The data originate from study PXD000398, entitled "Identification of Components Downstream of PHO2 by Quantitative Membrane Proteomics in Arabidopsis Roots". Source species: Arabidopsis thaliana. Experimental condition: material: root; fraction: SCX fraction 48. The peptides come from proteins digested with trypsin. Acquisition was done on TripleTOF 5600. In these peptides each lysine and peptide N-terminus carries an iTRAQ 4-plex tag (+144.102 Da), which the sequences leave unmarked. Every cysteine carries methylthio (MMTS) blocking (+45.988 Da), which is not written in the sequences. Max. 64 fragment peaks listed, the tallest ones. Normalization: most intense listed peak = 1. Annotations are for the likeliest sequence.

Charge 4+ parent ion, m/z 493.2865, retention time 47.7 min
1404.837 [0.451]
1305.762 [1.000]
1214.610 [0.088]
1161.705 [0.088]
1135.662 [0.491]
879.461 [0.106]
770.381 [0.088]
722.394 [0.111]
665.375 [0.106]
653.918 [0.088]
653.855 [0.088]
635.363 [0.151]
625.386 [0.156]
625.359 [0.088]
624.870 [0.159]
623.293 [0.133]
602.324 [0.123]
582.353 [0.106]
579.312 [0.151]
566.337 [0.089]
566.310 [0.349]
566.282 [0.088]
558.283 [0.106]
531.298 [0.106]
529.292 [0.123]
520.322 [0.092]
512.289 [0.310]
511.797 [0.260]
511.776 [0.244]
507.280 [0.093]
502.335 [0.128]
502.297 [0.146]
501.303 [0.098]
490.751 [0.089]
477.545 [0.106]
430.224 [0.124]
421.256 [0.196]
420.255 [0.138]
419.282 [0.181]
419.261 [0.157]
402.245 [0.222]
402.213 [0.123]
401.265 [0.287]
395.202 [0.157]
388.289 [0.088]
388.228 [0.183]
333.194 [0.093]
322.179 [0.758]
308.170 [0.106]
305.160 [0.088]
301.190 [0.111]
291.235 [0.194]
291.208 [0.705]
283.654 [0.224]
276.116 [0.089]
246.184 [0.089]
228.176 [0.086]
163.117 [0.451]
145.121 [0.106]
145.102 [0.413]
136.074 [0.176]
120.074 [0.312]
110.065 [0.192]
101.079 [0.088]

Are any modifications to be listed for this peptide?
Yes: oxidation on M11.

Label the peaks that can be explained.
419.28: y2 +QK, 566.31: y3 +M[+15.9949], 283.65: y3^2, 665.38: y4 +V, 333.19: y4^2, 722.39: y5 +G, 388.23: y11^4, 308.17: b1 +Y, 421.26: b2 +I, 520.32: b3 +V, 635.36: b4 +D, 511.80: b6^2 +KD, 1135.66: b7 +L, 624.87: b8^2 +L, 1305.76: b9 +G, 1404.84: b10 +V, 401.27: y2-H2O, 402.25: y2-NH3, 602.32: int VDKD, 136.07: immonium Y

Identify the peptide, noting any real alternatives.
  YIVDKDLLGVM[+15.9949]QK (prob. 0.99)